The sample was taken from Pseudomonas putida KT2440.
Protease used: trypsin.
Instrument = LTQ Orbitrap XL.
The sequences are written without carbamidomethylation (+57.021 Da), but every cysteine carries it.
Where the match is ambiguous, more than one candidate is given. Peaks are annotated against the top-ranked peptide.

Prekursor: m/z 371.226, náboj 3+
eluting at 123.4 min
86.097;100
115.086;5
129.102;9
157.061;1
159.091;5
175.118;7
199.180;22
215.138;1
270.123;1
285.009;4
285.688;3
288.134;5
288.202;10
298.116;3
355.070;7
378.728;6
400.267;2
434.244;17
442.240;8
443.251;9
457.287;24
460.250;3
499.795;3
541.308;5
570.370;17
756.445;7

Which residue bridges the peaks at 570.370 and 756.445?
The two peaks differ by 186.075; this matches tryptophan (W), residue mass 186.079.

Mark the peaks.
- 175.118: y1 +R
- 400.267: y3 +PK
- 457.287: y4 +G
- 570.370: y5 +L
- 285.688: y5^2
- 756.445: y6 +W
- 378.728: y6^2
- 443.251: y7^2 +E
- 499.795: y8^2 +I
- 434.244: y7-18^2
- 199.180: a2
- 86.097: immonium L/I
- 159.091: immonium W

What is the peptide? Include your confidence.
#1 LIEWLGPKR [99%]

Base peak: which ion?
The ion observed at m/z 86.097 is immonium L/I. It represents the immonium ion of leucine or isoleucine.

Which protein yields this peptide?
Carbamoyltransferase (PP_4944, Q88D83), residues 263 to 271.